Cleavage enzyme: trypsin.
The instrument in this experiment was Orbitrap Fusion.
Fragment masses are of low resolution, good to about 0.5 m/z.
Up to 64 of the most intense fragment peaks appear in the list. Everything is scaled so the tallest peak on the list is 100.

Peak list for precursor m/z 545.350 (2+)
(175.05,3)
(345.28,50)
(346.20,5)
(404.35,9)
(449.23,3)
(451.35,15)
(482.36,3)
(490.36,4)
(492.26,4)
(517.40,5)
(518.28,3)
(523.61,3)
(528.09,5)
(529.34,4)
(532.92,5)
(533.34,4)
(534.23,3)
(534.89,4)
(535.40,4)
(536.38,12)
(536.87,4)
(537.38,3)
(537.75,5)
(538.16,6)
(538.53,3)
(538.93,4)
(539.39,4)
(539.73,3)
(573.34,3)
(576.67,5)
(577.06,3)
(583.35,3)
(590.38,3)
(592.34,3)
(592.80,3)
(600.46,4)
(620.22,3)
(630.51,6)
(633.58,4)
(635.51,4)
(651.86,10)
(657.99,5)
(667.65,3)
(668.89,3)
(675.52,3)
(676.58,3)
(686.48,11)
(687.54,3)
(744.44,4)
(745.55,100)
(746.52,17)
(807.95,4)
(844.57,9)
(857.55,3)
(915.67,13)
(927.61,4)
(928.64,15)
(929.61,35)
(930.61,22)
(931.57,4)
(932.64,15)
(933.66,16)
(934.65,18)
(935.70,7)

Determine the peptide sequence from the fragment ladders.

Precursor m/z = 545.350, charge = 2+, neutral mass = 1088.685 Da.

y-ion series, C-terminus onward, starting at 19.018 (water plus a proton):
y? 345.28: +326.26 = a mass that would fit Y + Y
y? 573.34: +228.06 = maybe D + L/I, or E + V, or M + P, or N + N; order not shown
y? 686.48: +113.14 = L/I
Step from the last y ion to MH+: 403.21 = V with the terminal +304.21

Here is the b series, read from the N-terminus and starting from a proton (1.007):
b1 404.35: +403.34 = V with the terminal +304.21
b2 517.40: +113.05 = L/I
b3 630.51: +113.11 = L/I
b4 745.55: +115.04 = D
b5 844.57: +99.02 = V
b6 915.67: +71.10 = A
Last b ion to MH+ minus water: 156.01 = R

Record: peptide [+304.2071]-VLLDVAR, matched; mass 1088.688 Da, calculated. Caveat: nothing in these steps tells L from I.

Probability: 98%
Explained peaks:
345.28 → y3
404.35 → b1
517.40 → b2
536.38 → parent-18^2+
573.34 → y5
630.51 → b3
686.48 → y6
687.54 → y6 isotope
745.55 → b4
746.52 → b4 isotope
844.57 → b5
915.67 → b6